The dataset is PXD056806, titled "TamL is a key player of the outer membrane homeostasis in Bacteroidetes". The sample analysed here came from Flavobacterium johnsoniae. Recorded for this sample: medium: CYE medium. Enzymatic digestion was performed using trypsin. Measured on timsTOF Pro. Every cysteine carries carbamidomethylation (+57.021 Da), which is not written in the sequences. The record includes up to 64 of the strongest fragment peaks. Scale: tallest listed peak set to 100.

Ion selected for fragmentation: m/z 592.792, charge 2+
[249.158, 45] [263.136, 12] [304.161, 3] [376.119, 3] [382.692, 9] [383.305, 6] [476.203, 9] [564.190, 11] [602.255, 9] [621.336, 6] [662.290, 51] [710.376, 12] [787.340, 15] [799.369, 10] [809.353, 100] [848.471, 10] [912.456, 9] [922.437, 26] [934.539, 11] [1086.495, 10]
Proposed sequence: VYIFWGDER
Est. probability: 0.99
Monoisotopic mass: 1183.5662 Da
Cleavages seen: 5 of 8
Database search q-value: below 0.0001
Residues whose order the peaks leave open: V1-Y2, G6-D7, E8-R9
Assigned peaks:
263.136: b2
304.161: y2
476.203: y4
662.290: y5
809.353: y6
922.437: y7